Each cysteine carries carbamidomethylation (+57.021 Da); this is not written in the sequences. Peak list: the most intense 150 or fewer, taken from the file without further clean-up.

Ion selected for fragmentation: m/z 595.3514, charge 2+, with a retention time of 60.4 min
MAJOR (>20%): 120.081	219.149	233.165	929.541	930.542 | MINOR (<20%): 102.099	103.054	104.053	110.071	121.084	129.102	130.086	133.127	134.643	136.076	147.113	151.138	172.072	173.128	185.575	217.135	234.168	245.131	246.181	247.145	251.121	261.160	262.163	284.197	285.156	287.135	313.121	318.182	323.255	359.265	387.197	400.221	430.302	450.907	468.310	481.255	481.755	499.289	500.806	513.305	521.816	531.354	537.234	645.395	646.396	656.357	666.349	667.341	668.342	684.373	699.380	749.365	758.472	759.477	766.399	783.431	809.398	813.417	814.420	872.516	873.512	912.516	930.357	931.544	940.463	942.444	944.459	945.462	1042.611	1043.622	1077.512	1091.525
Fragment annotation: {"147.113": "y1 +K", "246.181": "y2 +V", "359.265": "y3 +L", "430.302": "y4 +A", "531.354": "y5 +T", "645.395": "y6 +N", "758.472": "y7 +L", "872.516": "y8 +N", "929.541": "y9 +G", "1042.611": "y10 +I", "521.816": "y10++", "261.160": "b2 +FI", "318.182": "b3 +G", "129.102": "y1-H2O", "130.086": "y1-NH3", "912.516": "y9-NH3", "513.305": "y10-NH3++", "813.417": "b8-H2O", "233.165": "a2", "172.072": "internal GN", "284.197": "internal ALV", "285.156": "internal IGN", "287.135": "internal NTA", "400.221": "internal LNTA", "120.081": "imm(F)", "121.084": "imm(F) iso1", "234.168": "a2 iso1", "262.163": "b2 iso1", "646.396": "y6 iso1", "759.477": "y7 iso1", "814.420": "b8-H2O iso1", "873.512": "y8 iso1", "930.542": "y9 iso1", "931.544": "y9 iso2", "1043.622": "y10 iso1"}
What it could be:
* FIGNLNTALVK (65%)
* FIGNLNTAIVK (35%)

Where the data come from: The material is from Homo sapiens. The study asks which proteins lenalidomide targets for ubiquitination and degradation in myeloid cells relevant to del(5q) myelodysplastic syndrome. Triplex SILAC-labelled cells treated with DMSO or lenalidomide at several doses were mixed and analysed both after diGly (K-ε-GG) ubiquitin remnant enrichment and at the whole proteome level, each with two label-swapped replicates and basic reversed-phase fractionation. Recorded for this sample: extract: whole proteome; method: triplex SILAC (light/medium/heavy), basic reversed-phase fractionation, Q Exactive; silac mix: light DMSO, medium lenalidomide 1 uM, heavy lenalidomide 10 uM; fraction: 01. Fragmentation was carried out by HCD.